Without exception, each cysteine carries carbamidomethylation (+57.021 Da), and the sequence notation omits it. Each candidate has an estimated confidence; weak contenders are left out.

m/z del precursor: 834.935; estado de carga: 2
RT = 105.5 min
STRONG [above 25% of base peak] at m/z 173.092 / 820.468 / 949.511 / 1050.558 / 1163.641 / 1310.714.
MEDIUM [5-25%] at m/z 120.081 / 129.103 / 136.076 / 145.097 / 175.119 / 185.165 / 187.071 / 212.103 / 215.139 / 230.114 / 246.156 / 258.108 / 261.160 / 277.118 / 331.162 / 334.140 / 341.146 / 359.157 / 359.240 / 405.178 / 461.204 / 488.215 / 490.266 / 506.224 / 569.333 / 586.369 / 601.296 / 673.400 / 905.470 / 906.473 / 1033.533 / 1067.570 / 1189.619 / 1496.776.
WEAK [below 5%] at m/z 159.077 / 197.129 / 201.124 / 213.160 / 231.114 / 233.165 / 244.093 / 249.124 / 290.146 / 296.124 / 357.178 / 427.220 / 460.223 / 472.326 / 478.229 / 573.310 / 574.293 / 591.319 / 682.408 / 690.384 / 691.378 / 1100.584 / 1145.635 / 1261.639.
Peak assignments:
- 175.119: y1
- 246.156: y2
- 359.240: y3
- 472.326: y4
- 586.369: y5
- 673.400: y6
- 820.468: y7
- 949.511: y8
- 1050.558: y9
- 1163.641: y10
- 1310.714: y11
- 1496.776: y13
- 173.092: b2
- 230.114: b3
- 359.157: b4
- 506.224: b5
- 1033.533: y9-NH3
- 1145.635: y10-H2O
- 212.103: b3-H2O
- 341.146: b4-H2O
- 488.215: b5-H2O
- 601.296: b6-H2O
- 145.097: a2
- 331.162: a4
- 478.229: a5
- 159.077: internal GE-CO
- 187.071: internal GE
- 197.129: internal LT-H2O
- 215.139: internal LT
- 233.165: internal FL-CO
- 249.124: internal EF-CO
- 258.108: internal AGE
- 261.160: internal FL
- 277.118: internal EF
- 334.140: internal GEF
- 405.178: internal AGEF
- 120.081: immonium F
Possible sequences:
- TAGEFLTEFSNILAR (0.99)
Modifications: none | Formula: C75H117N19O24 | Cleavages seen: 13 of 14 | Source protein: Protein kinase domain protein (MXAN_2077, Q1DAL7) | Position in protein: 292-306 | Protein's organism: Myxococcus xanthus | Observed mass: 1667.855 Da | Order not fixed by the main ion series: T1-A2
Likely co-fragmented peptide: VLDGAILVLCSVAGVQSQSITVDR, charge 3, m/z 834.11; its peaks: b2 213.160, y2 290.146, y4 490.266, b6 569.333, y6 690.384, y8 905.470, y11 1189.619

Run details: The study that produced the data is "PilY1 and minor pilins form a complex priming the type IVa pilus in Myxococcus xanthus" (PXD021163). The origin of the sample is Myxococcus xanthus DK 1622. Sample conditions: strain: DK1622 derivative. The proteins underwent trypsin digestion. Measured on Q Exactive.